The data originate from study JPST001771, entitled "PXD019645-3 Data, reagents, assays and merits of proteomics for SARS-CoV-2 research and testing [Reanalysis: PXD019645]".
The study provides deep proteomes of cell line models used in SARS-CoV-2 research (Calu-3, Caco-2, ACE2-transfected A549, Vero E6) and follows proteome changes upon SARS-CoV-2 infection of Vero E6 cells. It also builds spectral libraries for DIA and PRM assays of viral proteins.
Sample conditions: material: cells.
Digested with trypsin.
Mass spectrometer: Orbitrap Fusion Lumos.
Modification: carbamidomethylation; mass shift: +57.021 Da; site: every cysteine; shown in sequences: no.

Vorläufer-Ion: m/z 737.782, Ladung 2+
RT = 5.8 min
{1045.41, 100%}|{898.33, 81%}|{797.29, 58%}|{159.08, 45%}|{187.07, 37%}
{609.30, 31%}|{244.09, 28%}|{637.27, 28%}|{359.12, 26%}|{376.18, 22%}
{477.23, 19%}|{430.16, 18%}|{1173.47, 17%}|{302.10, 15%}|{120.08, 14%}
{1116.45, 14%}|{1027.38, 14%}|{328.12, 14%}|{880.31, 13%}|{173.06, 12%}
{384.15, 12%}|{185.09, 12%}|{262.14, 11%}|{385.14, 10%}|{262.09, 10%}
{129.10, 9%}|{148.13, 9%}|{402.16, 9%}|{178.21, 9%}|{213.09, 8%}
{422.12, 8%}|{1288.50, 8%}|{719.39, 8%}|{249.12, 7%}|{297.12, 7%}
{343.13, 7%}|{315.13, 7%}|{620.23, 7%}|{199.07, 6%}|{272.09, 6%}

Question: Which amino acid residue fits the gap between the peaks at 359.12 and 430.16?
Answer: The match is alanine (A): gap 71.04, residue mass 71.04.

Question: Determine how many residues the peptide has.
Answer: It contains 13 residues.

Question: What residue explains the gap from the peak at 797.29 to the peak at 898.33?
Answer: The observed gap, 101.04, agrees with the residue mass of threonine (T), 101.05.

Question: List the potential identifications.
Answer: DADGAFTCCTNDK 99%

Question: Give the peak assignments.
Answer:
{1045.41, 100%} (y8)|{898.33, 81%} (y7)|{797.29, 58%} (y6)|{159.08, 45%} (a2)|{187.07, 37%} (b2)
{609.30, 31%} (unknown)|{244.09, 28%} (internal ADG)|{637.27, 28%} (y5)|{359.12, 26%} (b4)|{376.18, 22%} (y3)
{477.23, 19%} (y4)|{430.16, 18%} (b5)|{1173.47, 17%} (y10)|{302.10, 15%} (b3)|{120.08, 14%} (imm(F))
{1116.45, 14%} (y9)|{1027.38, 14%} (unknown)|{328.12, 14%} (unknown)|{880.31, 13%} (unknown)|{173.06, 12%} (internal DG)
{384.15, 12%} (unknown)|{185.09, 12%} (unknown)|{262.14, 11%} (y2)|{385.14, 10%} (unknown)|{262.09, 10%} (internal TC)
{129.10, 9%} (y1-H2O)|{148.13, 9%} (unknown)|{402.16, 9%} (a5)|{178.21, 9%} (unknown)|{213.09, 8%} (unknown)
{422.12, 8%} (internal TCC)|{1288.50, 8%} (y11)|{719.39, 8%} (unknown)|{249.12, 7%} (internal FT)|{297.12, 7%} (unknown)
{343.13, 7%} (unknown)|{315.13, 7%} (internal ADGA)|{620.23, 7%} (y5-NH3)|{199.07, 6%} (unknown)|{272.09, 6%} (unknown)